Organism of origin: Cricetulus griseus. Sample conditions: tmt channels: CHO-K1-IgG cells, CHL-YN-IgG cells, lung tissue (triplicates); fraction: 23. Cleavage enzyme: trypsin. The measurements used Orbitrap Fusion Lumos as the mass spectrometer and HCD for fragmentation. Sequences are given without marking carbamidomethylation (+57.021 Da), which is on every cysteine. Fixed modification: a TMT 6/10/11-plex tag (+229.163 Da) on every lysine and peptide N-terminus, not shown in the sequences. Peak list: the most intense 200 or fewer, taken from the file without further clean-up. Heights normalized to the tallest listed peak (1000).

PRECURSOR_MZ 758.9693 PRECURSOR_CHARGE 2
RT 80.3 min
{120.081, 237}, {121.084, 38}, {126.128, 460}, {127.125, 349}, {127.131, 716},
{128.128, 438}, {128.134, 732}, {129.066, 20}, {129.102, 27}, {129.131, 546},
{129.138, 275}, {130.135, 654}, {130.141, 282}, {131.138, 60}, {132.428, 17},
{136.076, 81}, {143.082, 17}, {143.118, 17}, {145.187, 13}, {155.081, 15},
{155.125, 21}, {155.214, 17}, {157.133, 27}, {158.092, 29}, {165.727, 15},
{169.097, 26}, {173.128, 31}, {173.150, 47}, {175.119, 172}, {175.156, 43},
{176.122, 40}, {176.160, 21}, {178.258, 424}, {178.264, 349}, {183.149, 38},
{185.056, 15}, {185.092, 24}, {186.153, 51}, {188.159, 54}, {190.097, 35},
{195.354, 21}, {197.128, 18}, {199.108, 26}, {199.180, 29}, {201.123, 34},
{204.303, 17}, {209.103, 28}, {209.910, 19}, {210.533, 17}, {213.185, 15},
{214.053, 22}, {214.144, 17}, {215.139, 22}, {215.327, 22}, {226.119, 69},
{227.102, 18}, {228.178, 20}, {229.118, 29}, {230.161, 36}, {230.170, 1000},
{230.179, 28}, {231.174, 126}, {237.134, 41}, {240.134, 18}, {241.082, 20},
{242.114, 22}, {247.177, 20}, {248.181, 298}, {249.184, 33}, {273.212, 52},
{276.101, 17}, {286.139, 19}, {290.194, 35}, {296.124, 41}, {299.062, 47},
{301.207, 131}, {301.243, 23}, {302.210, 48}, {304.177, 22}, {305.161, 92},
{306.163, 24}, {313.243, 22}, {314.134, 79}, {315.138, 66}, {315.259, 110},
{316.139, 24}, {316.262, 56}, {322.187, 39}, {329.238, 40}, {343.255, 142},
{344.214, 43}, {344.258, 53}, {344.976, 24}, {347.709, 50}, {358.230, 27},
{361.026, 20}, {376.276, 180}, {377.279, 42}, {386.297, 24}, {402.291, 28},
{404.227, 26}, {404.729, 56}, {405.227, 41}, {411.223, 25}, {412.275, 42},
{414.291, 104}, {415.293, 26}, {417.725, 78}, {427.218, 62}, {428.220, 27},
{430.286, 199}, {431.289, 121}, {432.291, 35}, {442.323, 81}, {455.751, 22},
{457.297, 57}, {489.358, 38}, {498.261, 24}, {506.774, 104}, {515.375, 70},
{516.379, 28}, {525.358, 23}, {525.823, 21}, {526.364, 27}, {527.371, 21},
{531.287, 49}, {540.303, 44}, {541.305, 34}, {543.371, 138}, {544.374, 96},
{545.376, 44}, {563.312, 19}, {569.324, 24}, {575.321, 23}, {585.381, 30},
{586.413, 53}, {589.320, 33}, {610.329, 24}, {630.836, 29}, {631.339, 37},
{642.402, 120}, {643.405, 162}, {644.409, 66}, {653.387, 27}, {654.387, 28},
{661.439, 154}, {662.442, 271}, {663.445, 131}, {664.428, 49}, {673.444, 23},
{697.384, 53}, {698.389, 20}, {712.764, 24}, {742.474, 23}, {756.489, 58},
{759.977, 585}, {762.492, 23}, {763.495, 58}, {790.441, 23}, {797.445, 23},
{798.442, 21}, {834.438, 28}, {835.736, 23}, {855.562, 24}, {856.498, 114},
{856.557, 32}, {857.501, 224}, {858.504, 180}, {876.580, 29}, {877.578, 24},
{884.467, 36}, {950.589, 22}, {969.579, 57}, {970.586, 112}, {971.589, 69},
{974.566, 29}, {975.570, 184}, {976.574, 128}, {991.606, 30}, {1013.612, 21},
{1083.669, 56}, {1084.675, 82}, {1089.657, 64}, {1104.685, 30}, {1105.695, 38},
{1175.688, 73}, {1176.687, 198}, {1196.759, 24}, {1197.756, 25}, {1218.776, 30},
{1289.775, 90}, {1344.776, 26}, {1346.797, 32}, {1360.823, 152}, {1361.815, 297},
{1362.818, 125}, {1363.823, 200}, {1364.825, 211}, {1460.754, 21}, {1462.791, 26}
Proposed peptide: LSLPTDLLIFR
Confidence: near certain, 99%
Alternative assignments: none
Formula: C69[13C]4H122N15[15N]O18
Error: +0.9 ppm
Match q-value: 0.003
Protein match: Mannose-6-phosphate isomerase (Mpi, G3I837)
Protein positions: 408-418
Protein's organism: Cricetulus griseus
Measured neutral mass: 1515.924 Da
Assignments: y(1) = 175.119, y(2) = 322.187, y(5) = 661.439, y(8) = 974.566, b(1) = 343.255, b(2) = 430.286, b(3) = 543.371, b(6) = 856.498, b(7) = 969.579, y(1)-NH3 = 158.092, y(2)-H2O = 304.177, y(2)-NH3 = 305.161, b(2)-H2O = 412.275, b(3)-H2O = 525.358, a(1) = 315.259, a(2) = 402.291, a(3) = 515.375, immonium F = 120.081, cleaved tag = 230.170, reporter ion = 126.128, reporter ion = 127.125, reporter ion = 127.131, reporter ion = 128.128, reporter ion = 128.134, reporter ion = 129.131, reporter ion = 129.138, reporter ion = 130.135, reporter ion = 130.141, reporter ion = 131.138, immonium F M+1 = 121.084, y(1) M+1 = 176.122, cleaved tag M+1 = 231.174, y(2)-NH3 M+1 = 306.163, b(1) M+1 = 344.258, b(2) M+1 = 431.289, b(2) M+2 = 432.291, a(3) M+1 = 516.379, b(3) M+1 = 544.374, b(3) M+2 = 545.376